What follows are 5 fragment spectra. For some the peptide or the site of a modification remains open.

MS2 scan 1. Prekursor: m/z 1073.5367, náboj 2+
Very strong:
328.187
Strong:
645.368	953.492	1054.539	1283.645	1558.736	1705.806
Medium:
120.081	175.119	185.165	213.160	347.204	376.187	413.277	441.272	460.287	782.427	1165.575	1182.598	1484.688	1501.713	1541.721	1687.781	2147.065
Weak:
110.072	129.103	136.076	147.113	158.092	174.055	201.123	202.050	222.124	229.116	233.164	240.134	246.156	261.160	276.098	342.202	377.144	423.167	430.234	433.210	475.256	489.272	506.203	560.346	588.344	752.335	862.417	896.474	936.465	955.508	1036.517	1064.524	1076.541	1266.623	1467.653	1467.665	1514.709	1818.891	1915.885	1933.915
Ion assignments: y1 +R 175.119 | y2 +A 246.156 | y3 +T 347.204 | y4 +I 460.287 | y7 +HGQ 782.427 | y8 +N 896.474 | y9 +G 953.492 | y10 +T 1054.539 | y11 +Q 1182.598 | y12 +T 1283.645 | y15 +FGW[Dioxidation] 1705.806 | y16 +L 1818.891 | y17 +D 1933.915 | b2 +LV 213.160 | b3 +D 328.187 | b4 +L 441.272 | b5 +F 588.344 | b13 1501.713 | b14 +G 1558.736 | y1-NH3 158.092 | y9-NH3 936.465 | y11-NH3 1165.575 | y12-NH3 1266.623 | y15-H2O 1687.781 | b13-NH3 1484.688 | a2 185.165 | a4 413.277 | a5 560.346 | prec-H2O 2+ 1064.524 | int DL-CO 201.123 | int DL 229.116 | int LF-CO 233.164 | int LF 261.160 | int GW[Dioxidation] 276.098 | int DLF 376.187 | int GW[Dioxidation]T 377.144 | int FGW[Dioxidation] 423.167 | int DLFG 433.210 | int VDLF 475.256 | H immonium 110.072 | F immonium 120.081
Leading candidate: LVDLFGW[Dioxidation]TQTGNHGQITAR
Chance of being right: 90%

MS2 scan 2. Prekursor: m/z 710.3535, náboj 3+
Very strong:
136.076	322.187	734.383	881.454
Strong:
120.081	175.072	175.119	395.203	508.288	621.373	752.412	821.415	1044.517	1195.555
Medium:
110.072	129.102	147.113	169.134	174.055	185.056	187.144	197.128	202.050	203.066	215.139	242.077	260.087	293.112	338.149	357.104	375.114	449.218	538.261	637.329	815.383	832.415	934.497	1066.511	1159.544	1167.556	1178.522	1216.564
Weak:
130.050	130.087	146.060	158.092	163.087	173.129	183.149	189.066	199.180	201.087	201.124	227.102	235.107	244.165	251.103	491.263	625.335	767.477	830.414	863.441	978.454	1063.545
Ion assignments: y1 +R 175.119 | y2 +F 322.187 | y4 +TD 538.261 | y5 +V 637.329 | y6 +P 734.383 | y7 +S 821.415 | y8 +L 934.497 | y9 +E 1063.545 | b7 832.415 | b9 +YA 1066.511 | b10 +E 1195.555 | y1-NH3 158.092 | b7-NH3 815.383 | b8-NH3 978.454 | b10-NH3 1178.522 | a2 338.149 | a10 1167.556 | int PV-CO 169.134 | int LS-CO 173.129 | int PV 197.128 | int AE 201.087 | int LS 201.124 | int YA 235.107 | F immonium 120.081 | Y immonium 136.076
Leading candidate: W[Dioxidation]FGGRPVYAELSPVTDFR
Chance of being right: 85%

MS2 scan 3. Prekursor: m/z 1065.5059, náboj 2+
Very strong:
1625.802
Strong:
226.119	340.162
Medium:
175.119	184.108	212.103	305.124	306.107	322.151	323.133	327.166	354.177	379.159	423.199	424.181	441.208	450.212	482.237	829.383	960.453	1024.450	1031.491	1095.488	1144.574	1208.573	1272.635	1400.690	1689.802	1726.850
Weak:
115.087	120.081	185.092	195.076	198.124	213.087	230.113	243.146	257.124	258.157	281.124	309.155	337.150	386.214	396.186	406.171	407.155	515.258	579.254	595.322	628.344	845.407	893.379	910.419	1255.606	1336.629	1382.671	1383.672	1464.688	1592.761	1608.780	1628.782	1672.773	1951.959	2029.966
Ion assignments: y1 +R 175.119 | y2 +M[Oxidation] 322.151 | y3 +Q 450.212 | y4 +E 579.254 | y7 +NW[Dioxidation]L 1024.450 | y8 +A 1095.488 | y9 +L 1208.573 | y10 +Q 1336.629 | y11 +Q 1464.688 | y12 +Q 1592.761 | y13 +P 1689.802 | y13 2+ 845.407 | b2 +NP 212.103 | b3 +Q 340.162 | b4 +T 441.208 | y2-CH4SO 258.157 | y2-NH3 305.124 | y3-CH4SO 386.214 | y4-CH4SO 515.258 | y5-CH4SO 628.344 | y6-NH3 893.379 | y7-CH4SO 960.453 | y8-CH4SO 1031.491 | y9-CH4SO 1144.574 | y10-CH4SO 1272.635 | y11-CH4SO 1400.690 | y13-CH4SO 1625.802 | y13-NH3 1672.773 | y14-CH4SO 1726.850 | y16-CH4SO 1951.959 | b2-NH3 195.076 | b3-NH3 323.133 | b4-H2O 423.199 | b4-NH3 424.181 | a2 184.108 | int PQ-CO 198.124 | int PQ 226.119 | int QT 230.113 | int QQ 257.124 | int PQT-H2O 309.155 | int PQT 327.166 | int PQQ 354.177 | int PQQQ 482.237 | int PQQQL 595.322
Leading candidate: NPQTPQQQLANW[Dioxidation]LEQM[Oxidation]R
Chance of being right: 90%

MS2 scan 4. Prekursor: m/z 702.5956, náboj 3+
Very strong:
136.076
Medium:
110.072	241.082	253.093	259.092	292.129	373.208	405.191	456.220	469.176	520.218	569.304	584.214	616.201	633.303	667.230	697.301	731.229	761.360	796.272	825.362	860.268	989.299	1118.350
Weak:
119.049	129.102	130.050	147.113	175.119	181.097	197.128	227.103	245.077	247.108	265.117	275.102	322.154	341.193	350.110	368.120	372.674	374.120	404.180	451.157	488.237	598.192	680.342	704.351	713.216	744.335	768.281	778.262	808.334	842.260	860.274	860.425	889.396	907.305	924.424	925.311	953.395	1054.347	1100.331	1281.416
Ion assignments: y1 +R 175.119 | y4 +DMM[Dioxidation] 584.214 | y5 +L 697.301 | y6 +Q 825.362 | b2 +HD 253.093 | b3 +D 368.120 | b4 +T 469.176 | b5 +M[Oxidation] 616.201 | b6 +D 731.229 | b7 +E 860.274 | b8 +E 989.299 | b9 +E 1118.350 | b10 +Y 1281.416 | y6-NH3 808.334 | y6-H2O 2+ 404.180 | b3-H2O 350.110 | b4-H2O 451.157 | b5-H2O 598.192 | b6-CH4SO 667.230 | b6-H2O 713.216 | b7-CH4SO 796.272 | b7-H2O 842.260 | b8-CH4SO 925.311 | b9-CH4SO 1054.347 | b9-H2O 1100.331 | int EE-H2O 241.082 | int DE 245.077 | int EE 259.092 | int YQ 292.129 | int DEE 374.120 | H immonium 110.072 | Y immonium 136.076
Leading candidate: HDDTM[Oxidation]DEEEYQLDMM[Dioxidation]R
Chance of being right: 45%
Not ruled out: HDDTM[Oxidation]DEEEYQLDM[Dioxidation]MR (40%)

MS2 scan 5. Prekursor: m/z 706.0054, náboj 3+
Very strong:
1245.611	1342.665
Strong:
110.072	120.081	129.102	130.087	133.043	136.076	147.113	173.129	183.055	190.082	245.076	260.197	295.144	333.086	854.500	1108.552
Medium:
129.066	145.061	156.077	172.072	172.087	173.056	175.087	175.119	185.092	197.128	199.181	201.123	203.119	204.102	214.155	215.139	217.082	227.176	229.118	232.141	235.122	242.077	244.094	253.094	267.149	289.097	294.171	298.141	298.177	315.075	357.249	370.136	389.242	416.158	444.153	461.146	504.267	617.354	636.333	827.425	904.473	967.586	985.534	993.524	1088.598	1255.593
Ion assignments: y1 +K 147.113 | y2 +I 260.197 | y3 +E 389.242 | y4 +D 504.267 | y5 +L 617.354 | y8 +YNV 993.524 | y9 +D 1108.552 | y10 +H 1245.611 | y11 +P 1342.665 | b2 +N[Deamidated]G 173.056 | b3 +C[Carbamidomethyl] 333.086 | b4 +Q 461.146 | y1-H2O 129.102 | y1-NH3 130.087 | b3-H2O 315.075 | a2 145.061 | int LSP 298.177 | int HDY 416.158 | H immonium 110.072 | C(cam) immonium 133.043 | Y immonium 136.076
Leading candidate: N[Deamidated]GC[Carbamidomethyl]QILSPHDYNVLDEIK
Chance of being right: 95%

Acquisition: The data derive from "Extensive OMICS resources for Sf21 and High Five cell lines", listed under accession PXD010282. The study covers Spodoptera frugiperda and Trichoplusia ni. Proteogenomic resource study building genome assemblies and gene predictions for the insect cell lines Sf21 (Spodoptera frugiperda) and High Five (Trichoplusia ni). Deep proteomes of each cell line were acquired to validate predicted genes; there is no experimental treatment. The peptides result from digestion with trypsin. Peaks come from MaxQuant's processed lists, in which most multiply charged fragments are given as 1+.